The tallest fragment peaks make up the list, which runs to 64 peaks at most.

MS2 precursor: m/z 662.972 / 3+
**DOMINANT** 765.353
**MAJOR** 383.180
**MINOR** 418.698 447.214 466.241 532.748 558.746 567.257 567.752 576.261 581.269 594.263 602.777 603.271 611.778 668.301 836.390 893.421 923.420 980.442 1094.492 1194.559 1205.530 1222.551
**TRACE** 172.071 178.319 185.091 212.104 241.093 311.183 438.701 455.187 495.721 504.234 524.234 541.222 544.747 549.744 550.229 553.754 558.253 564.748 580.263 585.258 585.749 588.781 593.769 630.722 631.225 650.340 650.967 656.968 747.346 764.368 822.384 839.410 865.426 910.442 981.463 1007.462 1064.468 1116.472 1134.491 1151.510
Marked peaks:
y4	466.241
y5 +N(deam)	581.269
y6 +S	668.301
y8 +AP	836.390
y8++	418.698
y9 +S	923.420
y10 +G	980.442
y11 +N	1094.492
b3 +GPR	311.183
b6 +PNQ	650.340
b7 +D	765.353
b7++	383.180
b8 +G	822.384
b9 +A	893.421
b9++	447.214
b10 +N	1007.462
b10++	504.234
b11 +G	1064.468
b11++	532.748
b12 +S	1151.510
b12++	576.261
b13 +A	1222.551
b13++	611.778
b7-H2O	747.346
b9-NH3++	438.701
b10-NH3++	495.721
b11-NH3++	524.234
b12-NH3	1134.491
b12-H2O++	567.257
b12-NH3++	567.752
b13-NH3	1205.530
b13-H2O++	602.777
b13-NH3++	603.271
a9	865.426
a13	1194.559
prec-H2O+++	656.968
int. NG	172.071
int. PS	185.091
int. PN	212.104
int. PNQD	455.187
Candidate: GPRPNQDGANGSAPSN(deam)GYAR (very strong, 99%)
Modified residues: deamidation on N16
Chemical formula: C80H123N29O31
Cleavages seen: 12 of 19
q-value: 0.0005
Precursor neutral mass: 1985.894 Da

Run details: Species listed for the study: Yarrowia lipolytica and Rhodotorula toruloides. Sample details: strain: IFO0880; material: cells; method: label-free data-dependent acquisition, Orbitrap Fusion Lumos. The protease used was trypsin. MS2 fragmentation method: HCD.